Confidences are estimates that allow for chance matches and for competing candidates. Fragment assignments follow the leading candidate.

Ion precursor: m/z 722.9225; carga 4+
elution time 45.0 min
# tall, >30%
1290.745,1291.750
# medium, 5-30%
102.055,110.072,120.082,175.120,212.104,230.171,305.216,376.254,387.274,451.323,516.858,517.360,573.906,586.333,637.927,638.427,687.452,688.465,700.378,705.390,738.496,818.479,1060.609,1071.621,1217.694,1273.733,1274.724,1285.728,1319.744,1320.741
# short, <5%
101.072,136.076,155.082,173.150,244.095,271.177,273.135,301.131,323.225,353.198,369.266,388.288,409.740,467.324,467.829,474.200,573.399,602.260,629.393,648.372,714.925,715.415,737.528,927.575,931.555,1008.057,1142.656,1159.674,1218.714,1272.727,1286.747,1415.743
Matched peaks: 175.120 [y1 +R], 586.333 [y5], 700.378 [y6 +N], 737.528 [b1 +(tmtpro)-K(tmtpro)], 369.266 [b1(2+)], 467.324 [b3(2+) +PV], 516.858 [b4(2+) +V], 573.399 [b5(2+) +L], 637.927 [b6(2+) +E], 687.452 [b7(2+) +V], 1291.750 [b19-18(2+)], 212.104 [PGG internal], 474.200 [PGGFD internal], 602.260 [PGGFDQ internal], 101.072 [Imm-Q], 102.055 [Imm-E], 120.082 [Imm-F], 305.216 [intact tag], 467.829 [b3(2+) iso1], 517.360 [b4(2+) iso1], 573.906 [b5(2+) iso1]
Top candidate: (tmtpro)-K(tmtpro)PVVLEVTPGGFDQINPVTNR, 90%
PTMs: a TMTpro tag on the N-terminus and a TMTpro tag on K1
Monoisotopic mass: 2887.6417 Da
Mass error: +6.6 ppm
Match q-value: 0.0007
Protein match: DnaJ heat shock protein family (Hsp40) member C13 (Dnajc13, D4AFX7)
Position in protein: 126-146
Species: Mus musculus
Observed mass: 2887.661 Da

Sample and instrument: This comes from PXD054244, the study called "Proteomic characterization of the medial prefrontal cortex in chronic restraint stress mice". Biological source: Mus musculus. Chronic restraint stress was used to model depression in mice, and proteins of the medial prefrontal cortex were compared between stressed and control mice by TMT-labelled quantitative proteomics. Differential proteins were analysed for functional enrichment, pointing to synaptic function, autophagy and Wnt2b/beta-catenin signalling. Recorded for this sample: material: medial prefrontal cortex. The proteins had been digested by trypsin. MS instrument: Orbitrap Fusion Lumos.